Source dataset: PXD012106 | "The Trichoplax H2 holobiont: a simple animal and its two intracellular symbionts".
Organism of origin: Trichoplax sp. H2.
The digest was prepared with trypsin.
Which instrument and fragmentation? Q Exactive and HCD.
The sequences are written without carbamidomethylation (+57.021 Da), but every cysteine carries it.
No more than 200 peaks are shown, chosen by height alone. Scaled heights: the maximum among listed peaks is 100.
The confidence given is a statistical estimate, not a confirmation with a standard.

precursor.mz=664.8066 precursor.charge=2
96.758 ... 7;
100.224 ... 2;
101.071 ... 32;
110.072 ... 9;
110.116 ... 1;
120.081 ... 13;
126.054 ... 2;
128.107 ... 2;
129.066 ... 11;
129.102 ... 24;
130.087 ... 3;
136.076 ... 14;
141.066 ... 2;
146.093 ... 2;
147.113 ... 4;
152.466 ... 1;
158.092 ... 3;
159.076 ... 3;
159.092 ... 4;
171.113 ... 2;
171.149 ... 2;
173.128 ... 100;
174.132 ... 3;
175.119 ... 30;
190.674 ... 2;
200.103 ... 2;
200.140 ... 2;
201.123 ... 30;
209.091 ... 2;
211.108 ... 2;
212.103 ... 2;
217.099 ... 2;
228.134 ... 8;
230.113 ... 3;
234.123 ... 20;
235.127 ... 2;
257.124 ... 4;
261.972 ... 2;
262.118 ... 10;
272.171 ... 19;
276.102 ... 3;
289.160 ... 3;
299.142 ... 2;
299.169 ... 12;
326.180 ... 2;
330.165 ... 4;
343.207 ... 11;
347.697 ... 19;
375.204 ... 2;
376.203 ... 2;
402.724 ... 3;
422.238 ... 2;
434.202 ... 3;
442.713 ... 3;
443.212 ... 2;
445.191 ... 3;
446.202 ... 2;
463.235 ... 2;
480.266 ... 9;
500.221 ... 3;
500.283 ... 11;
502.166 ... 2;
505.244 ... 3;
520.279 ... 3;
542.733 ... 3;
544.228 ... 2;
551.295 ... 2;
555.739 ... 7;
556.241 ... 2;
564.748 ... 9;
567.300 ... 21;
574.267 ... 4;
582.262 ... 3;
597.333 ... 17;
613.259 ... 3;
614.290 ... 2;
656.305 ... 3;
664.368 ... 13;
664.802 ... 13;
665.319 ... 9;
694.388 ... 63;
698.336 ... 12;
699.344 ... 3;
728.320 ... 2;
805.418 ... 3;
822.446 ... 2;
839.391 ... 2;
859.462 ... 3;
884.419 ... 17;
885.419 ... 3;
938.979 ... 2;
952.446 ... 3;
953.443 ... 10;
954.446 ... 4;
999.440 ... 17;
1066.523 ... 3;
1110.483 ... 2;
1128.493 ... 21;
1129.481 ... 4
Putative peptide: TVEDWMSHAPR
Assignment confidence: 99%
Mods: none
Formula: C57H85N17O18S
Error: +0.5 ppm
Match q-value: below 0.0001
From protein: Glycosyl hydrolase family 13 catalytic domain-containing protein (TRIADDRAFT_52838, B3RKN9)
Peak assignments: 173.13 = a2, 201.12 = b2, 175.12 = y1, 567.30 = y5, 1128.49 = y9, 272.17 = y2, 999.44 = y8, 884.42 = y7, 664.80 = prec++, 698.34 = y6, 343.21 = y3, 110.07 = immonium H, 480.27 = y4, 564.75 = y9++, 555.74 = y9-H2O++, 159.09 = immonium W, 330.17 = b3, 445.19 = b4, 442.71 = y7++, 500.22 = y8++, 885.42 = y7 isotope, 158.09 = y1-NH3, 174.13 = a2 isotope, 434.20 = y7-NH3++, 613.26 = b5-H2O, 699.34 = y6 isotope, 1110.48 = y9-H2O, 556.24 = y9-H2O++ isotope, 443.21 = y7++ isotope, 326.18 = y3-NH3, 614.29 = y10++, 463.24 = y4-NH3